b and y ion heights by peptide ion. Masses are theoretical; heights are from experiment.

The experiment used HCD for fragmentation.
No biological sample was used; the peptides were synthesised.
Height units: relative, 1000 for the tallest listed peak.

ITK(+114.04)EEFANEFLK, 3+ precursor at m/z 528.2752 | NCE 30
peak 147.113 / 270 [y1]
peak 215.139 / 260 [b2]
peak 260.197 / 210 [y2]
peak 293.663 / 20 [b4^2]
peak 325.679 / 20 [y5^2]
peak 358.185 / 30 [b5^2]
peak 361.198 / 40 [y6^2]
peak 407.265 / 260 [y3]
peak 431.719 / 30 [b6^2]
peak 434.732 / 80 [y7^2]
peak 457.277 / 30 [b3]
peak 536.308 / 260 [y4]
peak 586.320 / 60 [b4]
peak 588.780 / 20 [b9^2]
peak 650.351 / 900 [y5]
peak 662.314 / 20 [b10^2]
peak 684.843 / 360 [y10^2]
peak 715.362 / 240 [b5]
peak 721.388 / 1000 [y6]
peak 735.367 / 400 [y11^2]
peak 862.430 / 120 [b6]
peak 868.456 / 340 [y7]
peak 933.468 / 30 [b7]
peak 997.499 / 190 [y8]
peak 1126.542 / 220 [y9]
peak 1176.553 / 20 [b9]
peak 1323.622 / 10 [b10]

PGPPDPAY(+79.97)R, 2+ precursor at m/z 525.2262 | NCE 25
peak 155.081 / 80 [b2]
peak 175.119 / 20 [y1]
peak 252.134 / 30 [b3]
peak 349.187 / 10 [b4]
peak 399.663 / 40 [y6^2]
peak 448.189 / 1000 [y7^2]
peak 464.214 / 160 [b5]
peak 476.700 / 160 [y8^2]
peak 586.238 / 290 [y4]
peak 701.265 / 20 [y5]
peak 798.318 / 170 [y6]
peak 875.333 / 10 [b8]
peak 895.371 / 20 [y7]
peak 952.392 / 50 [y8]

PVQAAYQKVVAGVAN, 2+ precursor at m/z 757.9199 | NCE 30
peak 133.061 / 660 [y1]
peak 197.128 / 590 [b2]
peak 204.098 / 860 [y2]
peak 303.166 / 60 [y3]
peak 325.187 / 1000 [b3]
peak 360.188 / 140 [y4]
peak 396.224 / 490 [b4]
peak 431.225 / 190 [y5]
peak 467.261 / 620 [b5]
peak 493.277 / 160 [b9^2]
peak 530.293 / 70 [y6]
peak 542.811 / 120 [b10^2]
peak 578.330 / 110 [b11^2]
peak 606.840 / 330 [b12^2]
peak 630.325 / 350 [b6]
peak 656.375 / 100 [b13^2]
peak 691.893 / 150 [b14^2]
peak 885.515 / 140 [y9]
peak 886.478 / 150 [b8]
peak 985.547 / 330 [b9]
peak 1048.579 / 180 [y10]
peak 1084.615 / 340 [b10]
peak 1119.616 / 180 [y11]
peak 1155.652 / 160 [b11]
peak 1190.653 / 120 [y12]
peak 1212.674 / 180 [b12]
peak 1311.742 / 150 [b13]

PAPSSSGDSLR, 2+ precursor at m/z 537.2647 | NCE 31
peak 169.097 / 180 [b2]
peak 175.119 / 20 [y1]
peak 375.235 / 50 [y3]
peak 453.220 / 1000 [y9^2]
peak 488.738 / 80 [y10^2]
peak 547.283 / 50 [y5]
peak 634.315 / 70 [y6]
peak 721.348 / 180 [y7]
peak 808.380 / 210 [y8]
peak 905.432 / 460 [y9]
peak 976.469 / 50 [y10]

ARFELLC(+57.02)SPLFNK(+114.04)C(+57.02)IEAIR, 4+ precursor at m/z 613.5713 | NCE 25
peak 175.119 / 50 [y1]
peak 288.203 / 20 [y2]
peak 301.187 / 10 [y5^2]
peak 309.174 / 20 [b5^2]
peak 359.240 / 80 [y3]
peak 365.716 / 80 [b6^2]
peak 445.731 / 80 [b7^2]
peak 488.283 / 220 [y4]
peak 492.266 / 160 [y11^3]
peak 502.271 / 30 [y7^2]
peak 504.257 / 100 [b4]
peak 521.277 / 60 [y12^3]
peak 537.774 / 10 [b9^2]
peak 559.293 / 50 [y8^2]
peak 574.620 / 50 [y13^3]
peak 594.316 / 10 [b10^2]
peak 601.367 / 100 [y5]
peak 612.315 / 10 [y14^3]
peak 617.341 / 450 [b5]
peak 632.827 / 150 [y9^2]
peak 689.369 / 90 [y10^2]
peak 724.871 / 10 [b12^2]
peak 730.425 / 370 [b6]
peak 737.895 / 1000 [y11^2]
peak 761.397 / 90 [y6]
peak 781.411 / 420 [y12^2]
peak 845.940 / 20 [b13^2]
peak 861.427 / 220 [y13^2]
peak 890.455 / 90 [b7]
peak 917.969 / 20 [y14^2]
peak 925.956 / 20 [b14^2]
peak 977.487 / 110 [b8]
peak 1003.535 / 20 [y7]
peak 1117.578 / 40 [y8]
peak 1264.647 / 30 [y9]

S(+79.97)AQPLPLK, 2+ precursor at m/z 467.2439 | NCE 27
peak 147.113 / 90 [y1]
peak 239.043 / 20 [b2]
peak 260.197 / 20 [y2]
peak 284.197 / 20 [y5^2]
peak 348.226 / 10 [y6^2]
peak 357.250 / 400 [y3]
peak 367.101 / 70 [b3]
peak 470.334 / 30 [y4]
peak 567.386 / 1000 [y5]
peak 695.445 / 30 [y6]
peak 766.482 / 20 [y7]

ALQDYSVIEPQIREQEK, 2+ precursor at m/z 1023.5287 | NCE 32
peak 147.113 / 38 [y1]
peak 185.128 / 76 [b2]
peak 313.187 / 51 [b3]
peak 428.214 / 190 [b4]
peak 514.280 / 25 [y8^2]
peak 533.257 / 25 [y4]
peak 591.277 / 51 [b5]
peak 678.309 / 51 [b6]
peak 689.358 / 89 [y5]
peak 728.394 / 25 [y12^2]
peak 777.378 / 38 [b7]
peak 802.442 / 25 [y6]
peak 809.925 / 38 [y13^2]
peak 867.439 / 38 [y14^2]
peak 931.468 / 51 [y15^2]
peak 1027.553 / 1000 [y8]
peak 1156.596 / 430 [y9]
peak 1269.680 / 519 [y10]
peak 1368.748 / 228 [y11]
peak 1455.780 / 392 [y12]
peak 1618.844 / 89 [y13]
peak 1733.870 / 89 [y14]

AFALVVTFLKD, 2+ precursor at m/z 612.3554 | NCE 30
peak 134.045 / 20 [y1]
peak 219.113 / 950 [b2]
peak 262.140 / 330 [y2]
peak 290.150 / 1000 [b3]
peak 403.234 / 260 [b4]
peak 502.302 / 100 [b5]
peak 522.292 / 160 [y4]
peak 623.340 / 280 [y5]
peak 722.408 / 580 [y6]
peak 821.477 / 590 [y7]
peak 849.487 / 20 [b8]
peak 934.561 / 340 [y8]
peak 1005.598 / 500 [y9]

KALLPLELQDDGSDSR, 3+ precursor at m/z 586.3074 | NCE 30
peak 175.119 / 100 [y1]
peak 200.139 / 20 [b2]
peak 262.151 / 350 [y2]
peak 262.184 / 50 [b5^2]
peak 313.223 / 90 [b3]
peak 377.178 / 80 [y3]
peak 383.247 / 80 [b7^2]
peak 426.307 / 650 [b4]
peak 439.789 / 20 [b8^2]
peak 440.176 / 70 [y8^2]
peak 464.210 / 90 [y4]
peak 496.718 / 70 [y9^2]
peak 521.231 / 390 [y5]
peak 523.360 / 120 [b5]
peak 636.258 / 390 [y6]
peak 636.444 / 260 [b6]
peak 666.307 / 220 [y12^2]
peak 722.849 / 20 [y13^2]
peak 751.285 / 1000 [y7]
peak 765.487 / 860 [b7]
peak 814.910 / 370 [y15^2]
peak 878.571 / 210 [b8]
peak 879.344 / 330 [y8]
peak 992.428 / 110 [y9]
peak 1121.471 / 50 [y10]